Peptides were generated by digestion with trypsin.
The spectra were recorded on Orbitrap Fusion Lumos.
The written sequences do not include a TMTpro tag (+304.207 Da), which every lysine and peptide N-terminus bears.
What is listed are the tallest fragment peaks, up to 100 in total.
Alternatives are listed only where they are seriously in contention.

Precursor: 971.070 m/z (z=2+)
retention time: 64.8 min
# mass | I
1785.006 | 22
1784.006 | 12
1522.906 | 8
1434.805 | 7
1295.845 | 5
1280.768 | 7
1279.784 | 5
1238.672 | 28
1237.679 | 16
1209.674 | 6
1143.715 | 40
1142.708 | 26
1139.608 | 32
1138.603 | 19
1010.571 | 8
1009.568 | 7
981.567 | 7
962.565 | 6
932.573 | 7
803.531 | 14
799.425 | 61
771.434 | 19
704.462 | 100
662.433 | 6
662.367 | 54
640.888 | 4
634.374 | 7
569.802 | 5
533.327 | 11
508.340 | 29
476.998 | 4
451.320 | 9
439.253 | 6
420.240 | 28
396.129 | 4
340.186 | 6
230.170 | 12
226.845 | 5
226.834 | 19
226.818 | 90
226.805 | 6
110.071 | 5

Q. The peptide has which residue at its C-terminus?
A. K, that is, lysine.

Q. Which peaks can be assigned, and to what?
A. 451.32 is y1; 508.34 is y2; 704.46 is y4; 803.53 is y5; 932.57 is y6; 1142.71 is y8; 420.24 is b1; 533.33 is b2; 662.37 is b3; 799.43 is b4; 1009.57 is b6; 1138.60 is b7; 569.80 is b7++; 1237.68 is b8; 634.37 is a3; 771.43 is a4; 981.57 is a6; 1209.67 is a8; 962.57 is parent-NH3++; 340.19 is int(PIE); 439.25 is int(PIEV); 110.07 is imm(H); 1010.57 is b6 iso1

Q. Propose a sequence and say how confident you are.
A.
1) DLEHPIEVPVGK	near certain

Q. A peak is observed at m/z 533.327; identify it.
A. Peak m/z 533.327 -> b2: the first 2 residues (DL), charge 1+.

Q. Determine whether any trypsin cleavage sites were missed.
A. None.

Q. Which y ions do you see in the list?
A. y1, y2, y4, y5, y6 and y8.